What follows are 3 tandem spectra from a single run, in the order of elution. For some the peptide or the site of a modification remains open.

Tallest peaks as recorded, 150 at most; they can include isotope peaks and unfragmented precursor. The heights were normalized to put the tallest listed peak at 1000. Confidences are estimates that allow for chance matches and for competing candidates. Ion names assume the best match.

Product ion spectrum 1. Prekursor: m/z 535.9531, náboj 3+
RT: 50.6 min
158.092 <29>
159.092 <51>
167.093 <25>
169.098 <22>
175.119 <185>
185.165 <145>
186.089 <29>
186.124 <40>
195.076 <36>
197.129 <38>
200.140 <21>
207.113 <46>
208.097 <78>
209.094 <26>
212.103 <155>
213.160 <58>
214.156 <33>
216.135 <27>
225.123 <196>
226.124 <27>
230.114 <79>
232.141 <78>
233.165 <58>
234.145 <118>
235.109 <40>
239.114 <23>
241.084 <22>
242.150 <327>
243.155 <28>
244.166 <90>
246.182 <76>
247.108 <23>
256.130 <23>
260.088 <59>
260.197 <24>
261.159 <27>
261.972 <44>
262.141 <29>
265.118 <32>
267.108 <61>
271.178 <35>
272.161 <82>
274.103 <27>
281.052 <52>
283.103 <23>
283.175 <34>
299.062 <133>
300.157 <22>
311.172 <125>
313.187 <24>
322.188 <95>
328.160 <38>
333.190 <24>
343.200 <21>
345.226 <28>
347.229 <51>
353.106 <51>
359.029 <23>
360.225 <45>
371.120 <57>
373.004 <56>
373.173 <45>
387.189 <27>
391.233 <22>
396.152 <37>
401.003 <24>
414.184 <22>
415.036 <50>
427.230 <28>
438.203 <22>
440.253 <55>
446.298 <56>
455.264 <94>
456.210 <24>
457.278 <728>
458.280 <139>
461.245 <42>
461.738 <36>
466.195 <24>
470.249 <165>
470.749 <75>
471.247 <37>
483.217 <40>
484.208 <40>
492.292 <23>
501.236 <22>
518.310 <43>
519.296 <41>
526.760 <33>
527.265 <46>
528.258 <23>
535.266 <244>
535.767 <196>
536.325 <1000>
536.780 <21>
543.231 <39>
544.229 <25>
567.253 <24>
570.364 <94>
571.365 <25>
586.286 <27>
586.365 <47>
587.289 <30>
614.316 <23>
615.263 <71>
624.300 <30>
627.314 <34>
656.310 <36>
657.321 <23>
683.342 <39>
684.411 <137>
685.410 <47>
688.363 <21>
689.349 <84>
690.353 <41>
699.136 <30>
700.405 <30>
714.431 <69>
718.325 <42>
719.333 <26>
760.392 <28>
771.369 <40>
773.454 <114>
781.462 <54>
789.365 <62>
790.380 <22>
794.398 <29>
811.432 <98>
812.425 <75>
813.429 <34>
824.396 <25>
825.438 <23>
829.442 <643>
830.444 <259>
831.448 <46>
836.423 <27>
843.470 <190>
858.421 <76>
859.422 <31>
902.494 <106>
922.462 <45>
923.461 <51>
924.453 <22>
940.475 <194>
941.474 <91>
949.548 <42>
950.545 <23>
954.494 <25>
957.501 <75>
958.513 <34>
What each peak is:
* 260.197 = y2
* 446.298 = y4
* 684.411 = y6
* 781.462 = y7
* 391.233 = y7^2+
* 949.548 = y9
* 261.159 = b2
* 527.265 = b4
* 656.310 = b5
* 824.396 = b7
* 283.175 = y5-18^2+
* 233.165 = a2
* 685.410 = y6 iso1
* 950.545 = y9 iso1
First choice: IFEHEPAPTHSVLK via the M+1 peak
Est. probability: 45%
Alternative assignments: none found

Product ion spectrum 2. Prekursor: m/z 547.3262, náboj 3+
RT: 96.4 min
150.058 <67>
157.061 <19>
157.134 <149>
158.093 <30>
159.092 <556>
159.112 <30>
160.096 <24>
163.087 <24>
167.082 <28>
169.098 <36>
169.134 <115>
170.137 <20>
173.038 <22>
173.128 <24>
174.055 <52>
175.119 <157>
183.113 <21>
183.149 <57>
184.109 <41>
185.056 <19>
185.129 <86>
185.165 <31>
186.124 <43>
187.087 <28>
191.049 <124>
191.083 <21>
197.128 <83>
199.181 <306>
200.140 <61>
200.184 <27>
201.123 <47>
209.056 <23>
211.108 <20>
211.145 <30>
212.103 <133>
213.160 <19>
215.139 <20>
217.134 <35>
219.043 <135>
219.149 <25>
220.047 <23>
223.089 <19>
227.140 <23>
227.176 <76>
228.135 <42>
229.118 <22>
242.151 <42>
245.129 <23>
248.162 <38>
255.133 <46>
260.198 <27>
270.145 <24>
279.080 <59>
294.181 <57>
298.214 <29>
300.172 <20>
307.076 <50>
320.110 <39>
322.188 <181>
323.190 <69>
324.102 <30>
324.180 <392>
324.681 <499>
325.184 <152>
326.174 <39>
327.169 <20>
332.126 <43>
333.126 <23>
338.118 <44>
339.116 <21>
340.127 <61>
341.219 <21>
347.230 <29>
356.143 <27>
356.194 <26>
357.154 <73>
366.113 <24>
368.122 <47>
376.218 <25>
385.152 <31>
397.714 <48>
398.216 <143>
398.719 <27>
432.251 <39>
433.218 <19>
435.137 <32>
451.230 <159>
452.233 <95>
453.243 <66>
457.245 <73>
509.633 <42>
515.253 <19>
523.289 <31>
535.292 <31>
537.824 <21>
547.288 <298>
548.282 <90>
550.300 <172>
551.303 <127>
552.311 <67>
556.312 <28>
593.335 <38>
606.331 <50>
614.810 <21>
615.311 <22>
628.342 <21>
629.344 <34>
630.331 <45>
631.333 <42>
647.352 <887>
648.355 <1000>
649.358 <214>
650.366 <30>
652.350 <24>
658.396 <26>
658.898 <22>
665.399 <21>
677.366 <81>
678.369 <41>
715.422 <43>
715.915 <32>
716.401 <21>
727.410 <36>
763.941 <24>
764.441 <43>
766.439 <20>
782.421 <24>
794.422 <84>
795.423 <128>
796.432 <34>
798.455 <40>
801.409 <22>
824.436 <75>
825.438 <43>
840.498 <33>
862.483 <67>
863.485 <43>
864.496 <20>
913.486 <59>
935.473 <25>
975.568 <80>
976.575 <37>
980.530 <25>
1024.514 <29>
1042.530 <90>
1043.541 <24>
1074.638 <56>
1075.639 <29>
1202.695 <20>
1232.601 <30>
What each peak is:
* 260.198 = y2
* 347.230 = y3
* 606.331 = y5
* 677.366 = y6
* 862.483 = y7
* 975.568 = y8
* 1074.638 = y9
* 537.824 = y9^2+
* 1202.695 = y10
* 658.396 = y11^2+
* 715.422 = y12^2+
* 763.941 = y13^2+
* 509.633 = y13^3+
* 211.145 = b2
* 665.399 = b6
* 593.335 = y10-17^2+
* 183.149 = a2
* 658.898 = y11^2+ iso1
* 678.369 = y6 iso1
* 764.441 = y13^2+ iso1
* 863.485 = y7 iso1
* 864.496 = y7 iso2
* 976.575 = y8 iso1
* 1075.639 = y9 iso1
First choice: IPNLQVIK(+57.02)AMQSLK
Est. probability: 40%
Alternative assignments: none found

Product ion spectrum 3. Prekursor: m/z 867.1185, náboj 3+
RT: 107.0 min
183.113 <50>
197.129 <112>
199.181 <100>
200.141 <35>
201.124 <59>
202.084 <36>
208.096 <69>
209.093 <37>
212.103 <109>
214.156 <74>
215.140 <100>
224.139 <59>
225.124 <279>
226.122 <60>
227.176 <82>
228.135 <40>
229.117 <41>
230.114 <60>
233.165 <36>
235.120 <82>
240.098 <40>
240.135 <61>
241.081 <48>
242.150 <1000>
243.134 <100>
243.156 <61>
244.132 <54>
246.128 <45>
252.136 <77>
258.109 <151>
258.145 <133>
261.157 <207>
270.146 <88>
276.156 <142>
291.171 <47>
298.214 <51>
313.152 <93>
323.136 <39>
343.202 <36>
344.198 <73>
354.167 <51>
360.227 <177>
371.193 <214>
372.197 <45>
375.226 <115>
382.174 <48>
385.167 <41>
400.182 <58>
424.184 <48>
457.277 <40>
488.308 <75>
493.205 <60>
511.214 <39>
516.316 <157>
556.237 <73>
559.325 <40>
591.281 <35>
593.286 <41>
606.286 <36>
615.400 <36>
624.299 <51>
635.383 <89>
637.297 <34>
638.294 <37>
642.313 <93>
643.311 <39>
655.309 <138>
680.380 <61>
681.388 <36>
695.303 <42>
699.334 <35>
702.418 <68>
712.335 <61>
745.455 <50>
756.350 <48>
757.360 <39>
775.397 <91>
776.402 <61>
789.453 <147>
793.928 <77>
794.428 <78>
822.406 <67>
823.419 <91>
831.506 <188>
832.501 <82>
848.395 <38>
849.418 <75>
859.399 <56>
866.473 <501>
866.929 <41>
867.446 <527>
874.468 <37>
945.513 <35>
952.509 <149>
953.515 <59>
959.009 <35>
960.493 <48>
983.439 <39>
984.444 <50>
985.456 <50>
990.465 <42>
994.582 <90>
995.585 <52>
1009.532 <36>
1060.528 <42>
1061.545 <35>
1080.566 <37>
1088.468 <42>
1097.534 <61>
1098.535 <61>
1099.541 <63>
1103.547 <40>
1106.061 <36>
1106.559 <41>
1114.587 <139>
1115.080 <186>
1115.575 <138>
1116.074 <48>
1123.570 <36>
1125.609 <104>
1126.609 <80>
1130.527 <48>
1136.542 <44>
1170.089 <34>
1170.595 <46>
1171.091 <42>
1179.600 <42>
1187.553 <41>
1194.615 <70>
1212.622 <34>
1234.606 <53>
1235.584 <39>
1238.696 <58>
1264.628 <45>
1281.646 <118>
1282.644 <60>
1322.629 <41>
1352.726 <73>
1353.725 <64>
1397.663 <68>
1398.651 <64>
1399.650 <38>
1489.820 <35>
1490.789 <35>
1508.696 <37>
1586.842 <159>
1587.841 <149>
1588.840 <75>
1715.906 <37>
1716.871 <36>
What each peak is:
* 276.156 = y2
* 375.226 = y3
* 488.308 = y4
* 635.383 = y5
* 831.506 = y7
* 994.582 = y8
* 1125.609 = y9
* 1238.696 = y10
* 1352.726 = y11
* 1489.820 = y12
* 1586.842 = y13
* 793.928 = y13^2+
* 1715.906 = y14
* 1114.587 = y19^2+
* 242.150 = b2
* 371.193 = b3
* 258.145 = y2-18
* 1106.061 = y19-17^2+
* 1170.089 = y20-18^2+
* 1234.606 = y21-17^2+
* 224.139 = b2-18
* 225.124 = b2-17
* 354.167 = b3-17
* 1103.547 = b19-18^2+
* 214.156 = a2
* 343.202 = a3
* 313.152 = int. PNT
* 344.198 = int. PVF
* 400.182 = int. PNTS
* 593.286 = int. PHNIM
* 642.313 = int. PNTSIE
* 756.350 = int. PHNIMY
* 243.156 = b2 iso1
* 372.197 = b3 iso1
* 757.360 = int. PHNIMY iso1
* 794.428 = y13^2+ iso1
* 832.501 = y7 iso1
* 995.585 = y8 iso1
* 1106.559 = y19-17^2+ iso1
* 1115.080 = y19^2+ iso1
* 1115.575 = y19^2+ iso2
* 1116.074 = y19^2+ iso3
* 1126.609 = y9 iso1
* 1170.595 = y20-18^2+ iso1
* 1171.091 = y20-18^2+ iso2
* 1353.725 = y11 iso1
* 1587.841 = y13 iso1
* 1588.840 = y13 iso2
First choice: LQEPNTSIEPHNIMYPVFLVEK via the M+1 peak
Est. probability: 98%
Alternative assignments: none found
Calculated mass: 2597.3200 Da | Bonds covered: 14 of 21

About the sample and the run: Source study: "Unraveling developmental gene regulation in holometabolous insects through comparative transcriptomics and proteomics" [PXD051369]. Sampled organism(s): Bombyx mori. Conditions of this sample: material: whole animal; time: egg, freshly laid (white); stage: egg. Digest: trypsin. Note that the data were acquired on Orbitrap Exploris 480 with HCD fragmentation.